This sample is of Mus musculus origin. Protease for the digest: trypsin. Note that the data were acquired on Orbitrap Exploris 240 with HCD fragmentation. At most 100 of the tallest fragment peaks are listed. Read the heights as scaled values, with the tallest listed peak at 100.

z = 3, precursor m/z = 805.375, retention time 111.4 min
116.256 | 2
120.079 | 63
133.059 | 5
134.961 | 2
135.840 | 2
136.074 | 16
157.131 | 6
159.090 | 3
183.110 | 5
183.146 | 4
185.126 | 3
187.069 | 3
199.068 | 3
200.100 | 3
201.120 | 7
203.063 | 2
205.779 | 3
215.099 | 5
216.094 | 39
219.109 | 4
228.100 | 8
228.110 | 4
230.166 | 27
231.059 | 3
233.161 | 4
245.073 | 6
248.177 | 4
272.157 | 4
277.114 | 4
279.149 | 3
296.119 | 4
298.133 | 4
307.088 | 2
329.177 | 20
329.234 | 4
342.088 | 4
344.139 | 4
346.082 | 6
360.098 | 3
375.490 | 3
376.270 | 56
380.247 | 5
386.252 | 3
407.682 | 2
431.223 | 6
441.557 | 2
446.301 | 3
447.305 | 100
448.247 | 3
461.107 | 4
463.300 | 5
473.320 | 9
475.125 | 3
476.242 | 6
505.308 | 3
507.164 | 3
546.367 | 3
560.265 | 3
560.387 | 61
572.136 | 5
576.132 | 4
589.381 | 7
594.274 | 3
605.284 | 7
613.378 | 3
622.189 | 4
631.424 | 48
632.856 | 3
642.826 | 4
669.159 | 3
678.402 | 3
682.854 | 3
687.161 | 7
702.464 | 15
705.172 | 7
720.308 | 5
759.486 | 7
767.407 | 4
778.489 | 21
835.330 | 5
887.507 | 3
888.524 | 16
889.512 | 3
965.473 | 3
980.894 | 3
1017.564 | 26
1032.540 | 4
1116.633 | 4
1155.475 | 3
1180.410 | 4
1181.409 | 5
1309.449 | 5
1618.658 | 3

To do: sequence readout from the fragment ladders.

The precursor ion (m/z 805.375, charge 3+) has a neutral mass of 2413.103 Da.

In the y series, reading runs from the C-terminus and begins at water plus a proton (19.018):
y1 376.270: +357.252 = K(+229.16)
y2 447.305: +71.035 = A
y3 560.387: +113.082 = L/I
y4 631.424: +71.037 = A
y5 778.489: +147.065 = F
The whole peptide (MH+) lies 1635.62 above the last y ion, matching an unread stretch

From the N-terminus, the b series, with one proton (1.007) as its origin:
b2 216.094: +215.087 = perhaps N + T, or Q + S (order unknown)
b3 329.177: +113.083 = L/I
b4 476.242: +147.065 = F
b5 605.284: +129.042 = E
b6 720.308: +115.024 = D
b7 835.330: +115.022 = D
b(n) 1180.410: +345.080 = an unread stretch
b(n) 1309.449: +129.039 = E

From b 1309.449, y 778.489 and the neutral mass: 327.18 = an unread stretch

These steps get as far as [215.087 Da]LFEDD[345.080 Da]E[327.18 Da]FALAK[TMT6plex], leaving the gaps open. L = Leu or Ile.

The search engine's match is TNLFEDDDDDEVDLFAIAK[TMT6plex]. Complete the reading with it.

215.087 = TN (calculated 215.091)
345.080 = DDD (calculated 345.081)
327.18 = VDL (calculated 327.179)
Whole peptide: calculated 2413.138 Da, measured 2413.103.

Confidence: secure
Labelled peaks: y2+ 447.305, imm. F 120.079, y3+ 560.387, y1+ 376.270, y4+ 631.424, b2+ 216.094, tag ion 230.166, y5+ 778.489, b3+ 329.177, b5+ 605.284, b4+ 476.242, internal AI-CO 157.131, internal ED 245.073, internal DDD 346.082, internal VD 215.099, b10+ isotope 1181.409, b7+ 835.330, b11+ 1309.449, b6+ 720.308, internal EDD-H2O 342.088, internal DDDD 461.107, b10+ 1180.410, internal FA 219.109, internal DEV 344.139, internal FE 277.114, a4+ 448.247, internal AI 185.126, internal FEDD 507.164, internal EDD 360.098, internal DD 231.059, b2-NH3+ 199.068, internal EDDD 475.125, internal DD-CO 203.063